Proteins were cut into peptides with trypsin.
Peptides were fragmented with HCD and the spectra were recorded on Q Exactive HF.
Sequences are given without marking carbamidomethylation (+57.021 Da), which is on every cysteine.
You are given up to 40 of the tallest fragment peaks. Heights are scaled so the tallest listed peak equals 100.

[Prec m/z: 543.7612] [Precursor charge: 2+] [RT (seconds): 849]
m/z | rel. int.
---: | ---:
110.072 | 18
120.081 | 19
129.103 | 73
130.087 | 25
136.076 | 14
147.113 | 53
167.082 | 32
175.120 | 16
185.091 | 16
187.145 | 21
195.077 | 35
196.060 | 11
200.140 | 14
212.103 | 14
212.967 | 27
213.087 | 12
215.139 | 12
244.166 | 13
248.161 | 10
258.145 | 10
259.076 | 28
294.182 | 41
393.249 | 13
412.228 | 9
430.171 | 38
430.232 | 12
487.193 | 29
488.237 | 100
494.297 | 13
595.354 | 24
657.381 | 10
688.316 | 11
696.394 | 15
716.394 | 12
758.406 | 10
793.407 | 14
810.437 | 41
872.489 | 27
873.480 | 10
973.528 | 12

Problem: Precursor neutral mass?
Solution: The value is 1085.508 Da, the product of (m/z − 1.00728) and 2.

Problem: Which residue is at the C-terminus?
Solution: It is lysine (K).

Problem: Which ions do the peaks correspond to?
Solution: y1 147.113, y2 294.182, y3 393.249, y4 494.297, y6 696.394, y7 810.437, y1-H2O 129.103, y1-NH3 130.087, y7-NH3 793.407, b2-CH4SO 213.087, b2-H2O 259.076, imm. F 120.081

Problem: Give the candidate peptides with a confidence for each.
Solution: EM[Oxidation]NTTTVFK
Confidence: near certain

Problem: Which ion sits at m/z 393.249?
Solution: At m/z 393.249: y3, corresponding to the last 3 residues (VFK), charge 1+.

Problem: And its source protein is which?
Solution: Sialidase 3 (Membrane sialidase), tandem duplicate 3 isoform X1 (neu3.3, A0AC58I963), residues 16 to 24.

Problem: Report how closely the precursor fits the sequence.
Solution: Error +1.4 ppm vs. calculated m/z 543.7604.

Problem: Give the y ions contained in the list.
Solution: y1, y2, y3, y4, y6 and y7.